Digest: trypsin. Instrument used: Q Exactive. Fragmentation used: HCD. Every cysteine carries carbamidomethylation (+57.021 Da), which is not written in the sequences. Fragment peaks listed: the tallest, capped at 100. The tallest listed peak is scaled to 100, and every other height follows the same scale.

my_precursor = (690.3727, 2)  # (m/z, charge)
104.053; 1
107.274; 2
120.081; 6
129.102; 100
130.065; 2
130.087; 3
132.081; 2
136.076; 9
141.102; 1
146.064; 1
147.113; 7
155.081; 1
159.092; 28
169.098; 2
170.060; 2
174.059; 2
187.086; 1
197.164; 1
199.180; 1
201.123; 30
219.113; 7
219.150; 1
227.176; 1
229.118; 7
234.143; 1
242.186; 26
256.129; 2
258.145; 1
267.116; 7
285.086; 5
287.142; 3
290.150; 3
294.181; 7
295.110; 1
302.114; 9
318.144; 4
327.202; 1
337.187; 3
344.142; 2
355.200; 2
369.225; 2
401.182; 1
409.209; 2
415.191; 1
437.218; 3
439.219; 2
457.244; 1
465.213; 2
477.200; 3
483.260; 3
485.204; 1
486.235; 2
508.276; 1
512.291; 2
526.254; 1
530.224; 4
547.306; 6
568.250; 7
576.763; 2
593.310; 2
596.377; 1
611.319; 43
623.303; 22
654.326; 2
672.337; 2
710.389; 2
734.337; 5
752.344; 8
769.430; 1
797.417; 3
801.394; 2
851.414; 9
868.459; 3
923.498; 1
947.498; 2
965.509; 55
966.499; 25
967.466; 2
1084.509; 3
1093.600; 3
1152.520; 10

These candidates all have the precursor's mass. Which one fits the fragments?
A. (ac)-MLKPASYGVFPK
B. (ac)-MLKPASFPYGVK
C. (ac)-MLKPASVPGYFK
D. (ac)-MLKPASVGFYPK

C; (ac)-MLKPASVPGYFK. Matched fragment ions of the b and y series: 11 for A, 11 for B, 16 for C and 13 for D.

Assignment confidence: firm, 99%
Marked peaks: imm. M at 104.053; imm. F at 120.081; y1-H2O at 129.102; y1-NH3 at 130.087; imm. Y at 136.076; a1 at 146.064; y1 at 147.113; b1 at 174.059; PAS internal at 256.129; ASV internal at 258.145; b2 at 287.142; y2 at 294.181; PGY internal at 318.144; PASV internal at 355.200; y3 at 457.244; PGYF internal at 465.213; y9^2 at 483.260; b4 at 512.291; y10^2 at 547.306; y5 at 611.319; y6 at 710.389; b7 at 769.430; y7 at 797.417; y8 at 868.459; b9 at 923.498; y9-H2O at 947.498; y9 at 965.509; y10 at 1093.600
Another precursor seems to contribute: DIWDVEPSYEK, 2+, precursor 690.82. Ions: b2 at 229.118; y3 at 439.219; y4 at 526.254; b4 at 530.224; y5 at 623.303; y6 at 752.344; y7 at 851.414; y9 at 1152.520